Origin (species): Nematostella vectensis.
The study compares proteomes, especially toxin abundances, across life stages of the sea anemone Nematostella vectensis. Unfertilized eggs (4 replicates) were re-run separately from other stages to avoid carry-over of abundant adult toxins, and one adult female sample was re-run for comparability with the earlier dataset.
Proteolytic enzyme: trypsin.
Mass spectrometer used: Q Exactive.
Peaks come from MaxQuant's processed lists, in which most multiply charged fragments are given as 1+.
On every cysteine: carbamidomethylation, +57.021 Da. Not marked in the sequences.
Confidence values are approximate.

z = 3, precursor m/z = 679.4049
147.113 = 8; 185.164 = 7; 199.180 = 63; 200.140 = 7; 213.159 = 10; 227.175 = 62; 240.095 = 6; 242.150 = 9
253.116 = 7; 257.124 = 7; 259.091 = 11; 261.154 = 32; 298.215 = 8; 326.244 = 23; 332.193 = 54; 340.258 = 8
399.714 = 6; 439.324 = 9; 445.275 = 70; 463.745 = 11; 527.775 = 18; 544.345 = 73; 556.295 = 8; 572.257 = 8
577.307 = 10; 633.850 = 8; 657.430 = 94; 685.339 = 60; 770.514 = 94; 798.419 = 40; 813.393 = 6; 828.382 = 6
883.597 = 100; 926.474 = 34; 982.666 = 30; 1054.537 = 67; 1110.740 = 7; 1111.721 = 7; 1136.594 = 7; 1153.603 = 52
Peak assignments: 147.11: y1, 185.16: internal-VI-CO, 199.18: a2, 213.16: internal-VI, 227.18: b2, 242.15: internal-LQ, 257.12: internal-QQ, 259.09: internal-EE, 261.15: y2, 298.22: b3, 326.24: internal-VIL, 332.19: y3, 340.26: internal-ILL, 439.32: internal-VILL, 445.28: y4, 544.35: y5, 556.30: b5, 657.43: y6, 685.34: b6, 770.51: y7, 798.42: b7, 883.60: y8, 926.47: b8, 982.67: y9, 1054.54: b9, 1110.74: y10, 1136.59: b10-NH3, 1153.60: b10
Candidates, best first:
  LLAEEELQQVILLVIANK: 99%
Calculated mass: 2035.1929 Da | Precursor mass error: -0.0 ppm | Matched intensity: 91% | Backbone bonds with an ion: 15 of 17 | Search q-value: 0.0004 | From protein: Uncharacterized protein (NEMVEDRAFT_v1g178803, A7RJK4) | Location: 110-127 | Taxon: Nematostella vectensis | Stretches of unproven order: none